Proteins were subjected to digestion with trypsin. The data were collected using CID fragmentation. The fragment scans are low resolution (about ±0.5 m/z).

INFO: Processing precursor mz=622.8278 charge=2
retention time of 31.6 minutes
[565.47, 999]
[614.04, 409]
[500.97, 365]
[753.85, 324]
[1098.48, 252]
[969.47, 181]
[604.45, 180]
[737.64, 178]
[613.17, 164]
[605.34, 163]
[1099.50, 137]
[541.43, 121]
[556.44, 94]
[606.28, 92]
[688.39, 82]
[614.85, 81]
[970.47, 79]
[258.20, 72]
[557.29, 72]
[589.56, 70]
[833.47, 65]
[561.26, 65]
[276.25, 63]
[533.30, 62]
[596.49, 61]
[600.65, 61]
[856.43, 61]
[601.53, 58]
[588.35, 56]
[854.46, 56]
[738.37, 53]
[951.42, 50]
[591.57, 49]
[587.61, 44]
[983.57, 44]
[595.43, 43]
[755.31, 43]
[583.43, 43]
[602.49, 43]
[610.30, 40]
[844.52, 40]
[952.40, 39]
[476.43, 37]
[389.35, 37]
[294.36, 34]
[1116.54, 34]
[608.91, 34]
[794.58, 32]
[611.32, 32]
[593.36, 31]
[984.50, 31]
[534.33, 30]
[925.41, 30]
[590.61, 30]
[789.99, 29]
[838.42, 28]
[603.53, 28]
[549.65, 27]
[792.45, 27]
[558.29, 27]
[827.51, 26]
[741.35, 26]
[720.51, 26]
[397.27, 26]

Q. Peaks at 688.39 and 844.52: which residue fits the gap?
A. A gap of 156.13 fits arginine (R), residue mass 156.10.

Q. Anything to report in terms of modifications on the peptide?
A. None to report.

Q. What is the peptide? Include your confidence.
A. {"DEGVRPTTLEK": "99%"}

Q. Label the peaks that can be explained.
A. 258.20 = y2-H2O, 276.25 = y2, 389.35 = y3, 500.97 = y9(2+), 556.44 = y10-H2O(2+), 557.29 = b5, 558.29 = b5 iso1, 565.47 = y10(2+), 614.04 = precursor-H2O(2+), 688.39 = y6, 738.37 = b7-NH3, 755.31 = b7, 827.51 = y7-NH3, 838.42 = b8-H2O, 844.52 = y7, 856.43 = b8, 951.42 = b9-H2O, 969.47 = b9, 970.47 = b9 iso1, 983.57 = y9-NH3, 984.50 = y9-NH3 iso1, 1098.48 = b10, 1099.50 = b10 iso1